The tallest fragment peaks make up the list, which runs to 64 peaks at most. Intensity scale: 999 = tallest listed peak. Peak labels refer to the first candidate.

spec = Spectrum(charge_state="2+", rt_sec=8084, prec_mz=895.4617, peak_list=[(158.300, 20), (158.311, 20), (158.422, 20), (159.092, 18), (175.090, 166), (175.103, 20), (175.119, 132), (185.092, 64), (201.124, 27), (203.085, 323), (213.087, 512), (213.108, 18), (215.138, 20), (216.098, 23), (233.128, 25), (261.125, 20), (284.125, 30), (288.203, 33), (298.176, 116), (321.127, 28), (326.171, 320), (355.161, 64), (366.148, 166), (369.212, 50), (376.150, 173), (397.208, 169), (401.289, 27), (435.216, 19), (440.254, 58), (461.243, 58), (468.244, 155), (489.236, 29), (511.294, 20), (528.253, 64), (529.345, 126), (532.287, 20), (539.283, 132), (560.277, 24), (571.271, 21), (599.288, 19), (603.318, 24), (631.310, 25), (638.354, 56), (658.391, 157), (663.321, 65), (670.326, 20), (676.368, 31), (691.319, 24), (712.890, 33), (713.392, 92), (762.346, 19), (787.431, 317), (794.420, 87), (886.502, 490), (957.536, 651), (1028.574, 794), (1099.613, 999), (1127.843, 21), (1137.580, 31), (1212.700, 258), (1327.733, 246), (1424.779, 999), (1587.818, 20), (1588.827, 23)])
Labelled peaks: no assignments
Match: not identified
Neutral mass: 1788.909 Da

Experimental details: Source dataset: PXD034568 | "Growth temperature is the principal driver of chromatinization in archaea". The sample: organism: Methanomassiliicoccus luminyensis; strain: DSM 25720; material: cells; extract: whole cell extract; time: 10 days growth. Peptides were produced with trypsin as the protease. Fragment spectra were generated by HCD and measured on Q Exactive.